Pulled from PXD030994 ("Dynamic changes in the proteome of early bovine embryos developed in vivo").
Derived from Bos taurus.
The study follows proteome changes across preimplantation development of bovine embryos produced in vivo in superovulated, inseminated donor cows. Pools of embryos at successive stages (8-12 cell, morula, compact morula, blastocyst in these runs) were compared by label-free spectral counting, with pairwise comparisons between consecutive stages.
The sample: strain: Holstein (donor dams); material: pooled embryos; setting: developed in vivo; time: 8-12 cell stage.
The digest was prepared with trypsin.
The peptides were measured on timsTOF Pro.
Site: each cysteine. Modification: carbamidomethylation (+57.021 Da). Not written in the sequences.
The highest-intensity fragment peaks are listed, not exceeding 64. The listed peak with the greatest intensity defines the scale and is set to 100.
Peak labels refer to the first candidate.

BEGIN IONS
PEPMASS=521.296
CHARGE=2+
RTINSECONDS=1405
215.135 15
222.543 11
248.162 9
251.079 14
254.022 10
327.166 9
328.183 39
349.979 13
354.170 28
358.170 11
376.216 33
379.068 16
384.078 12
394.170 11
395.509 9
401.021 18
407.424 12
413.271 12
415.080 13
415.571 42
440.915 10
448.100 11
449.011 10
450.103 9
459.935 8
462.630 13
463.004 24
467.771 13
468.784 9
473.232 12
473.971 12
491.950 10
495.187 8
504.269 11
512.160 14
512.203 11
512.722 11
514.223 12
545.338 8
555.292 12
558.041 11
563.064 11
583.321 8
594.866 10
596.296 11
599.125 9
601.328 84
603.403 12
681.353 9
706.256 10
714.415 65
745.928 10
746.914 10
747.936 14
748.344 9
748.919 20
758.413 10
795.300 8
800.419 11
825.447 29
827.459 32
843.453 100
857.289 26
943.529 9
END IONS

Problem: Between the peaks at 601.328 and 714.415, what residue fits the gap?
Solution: The spacing of 113.087 matches leucine or isoleucine (L/I), whose residue mass is 113.084.

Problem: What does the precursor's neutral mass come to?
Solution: (m/z − 1.00728) × 2 = 1040.577 Da.

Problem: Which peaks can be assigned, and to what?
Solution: 248.162 = y2 | 328.183 = b3 | 358.170 = internal QGAT | 376.216 = y4 | 504.269 = y5 | 583.321 = y6-H2O | 601.328 = y6 | 714.415 = y7 | 825.447 = y8-H2O | 843.453 = y8

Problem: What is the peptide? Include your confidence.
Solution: VVEIPQGATK (99%)

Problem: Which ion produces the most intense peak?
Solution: m/z 843.453 is labelled y8, which refers to the last 8 residues (EIPQGATK), charge 1+.

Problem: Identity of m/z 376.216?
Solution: mz=376.216; ion=y4; description=the last 4 residues (GATK), charge 1+

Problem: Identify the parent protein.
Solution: Thrombospondin type 1 domain containing 4 (THSD4, A0AAA9TWY4), residues 429 to 438.

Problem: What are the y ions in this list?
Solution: y2, y4, y5, y6, y7 and y8.